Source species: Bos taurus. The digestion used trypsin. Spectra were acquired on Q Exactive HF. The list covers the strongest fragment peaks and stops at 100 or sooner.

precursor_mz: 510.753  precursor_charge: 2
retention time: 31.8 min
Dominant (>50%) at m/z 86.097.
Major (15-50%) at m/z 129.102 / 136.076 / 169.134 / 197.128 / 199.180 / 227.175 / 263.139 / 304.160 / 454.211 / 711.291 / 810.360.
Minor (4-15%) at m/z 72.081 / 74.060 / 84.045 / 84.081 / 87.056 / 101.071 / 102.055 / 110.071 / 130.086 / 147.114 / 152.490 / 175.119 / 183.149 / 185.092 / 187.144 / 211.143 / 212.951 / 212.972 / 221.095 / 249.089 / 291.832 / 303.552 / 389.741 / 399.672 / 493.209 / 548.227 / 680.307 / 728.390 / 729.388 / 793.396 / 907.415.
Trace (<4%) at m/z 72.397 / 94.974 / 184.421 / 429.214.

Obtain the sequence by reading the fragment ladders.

The precursor at m/z 510.753 with charge 2+ has a neutral mass of 1019.491 Da.

y ladder, starting at 19.018 for water plus a proton, read from the C-terminus:
y1 175.119: +156.101 = R
y2 304.160: +129.041 = E
y4 548.227: +244.067 = a gap that could be D + E
y5 711.291: +163.064 = Y
y6 810.360: +99.069 = V
y7 907.415: +97.055 = P
Remaining mass between the last y ion and MH+: 113.08 = L/I

These singly charged ions give only part of the sequence: LPVY<244.067>ER. Each L may be isoleucine.

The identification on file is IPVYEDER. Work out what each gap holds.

244.067 = ED (calculated 244.070)
Whole peptide: calculated 1019.492 Da, measured 1019.491.

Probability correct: 99%
Identified fragments:
m/z 72.08: imm V
m/z 84.05: imm E-18
m/z 86.10: imm L/I
m/z 102.06: imm E
m/z 136.08: imm Y
m/z 169.13: internal-PV-28
m/z 175.12: y(1)
m/z 183.15: a(2)
m/z 197.13: internal-PV
m/z 211.14: b(2)
m/z 263.14: internal-VY
m/z 304.16: y(2)
m/z 454.21: y(7)^2
m/z 548.23: y(4)
m/z 711.29: y(5)
m/z 810.36: y(6)
m/z 907.42: y(7)